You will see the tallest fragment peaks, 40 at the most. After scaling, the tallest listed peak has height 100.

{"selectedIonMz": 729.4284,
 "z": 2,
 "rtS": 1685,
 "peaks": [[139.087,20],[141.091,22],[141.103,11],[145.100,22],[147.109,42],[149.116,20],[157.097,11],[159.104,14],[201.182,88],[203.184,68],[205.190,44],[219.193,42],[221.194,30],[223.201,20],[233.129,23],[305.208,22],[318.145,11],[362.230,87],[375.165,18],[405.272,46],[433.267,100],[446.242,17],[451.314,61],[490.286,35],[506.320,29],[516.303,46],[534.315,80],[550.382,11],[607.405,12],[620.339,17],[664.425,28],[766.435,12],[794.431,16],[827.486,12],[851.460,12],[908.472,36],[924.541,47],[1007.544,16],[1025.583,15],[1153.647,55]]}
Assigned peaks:
  451.314 y1
  550.382 y2
  607.405 y3
  664.425 y4
  827.486 y5
  924.541 y6
  1025.583 y7
  362.230 b1
  433.267 b2
  534.315 b3
  794.431 b5
  851.460 b6
  908.472 b7
  1007.544 b8
  516.303 b3-H2O
  405.272 a2
  506.320 a3
  766.435 a5
  157.097 int(GV)
  318.145 int(PYG)
  375.165 int(PYGG)
  305.208 tag ion
Proposed peptides:
1) (itraq8)-GATPYGGVK(itraq8), probability 0.99
PTMs: an iTRAQ 8-plex tag on the N-terminus and an iTRAQ 8-plex tag on K9
Molecular formula: C52[13C]14H108N16[15N]2O18
Matched intensity: 55%
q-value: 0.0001
From protein: Acetyl-CoA acetyltransferase, mitochondrial (ACAT1, A0A8C2RP62)
Observed mass: 1456.842 Da
Order taken from the database: none

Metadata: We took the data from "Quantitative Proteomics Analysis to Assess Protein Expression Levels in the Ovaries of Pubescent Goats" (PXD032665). The biological source of the sample is Capra hircus. For digestion, trypsin was used. Instrument for these spectra: Q Exactive HF.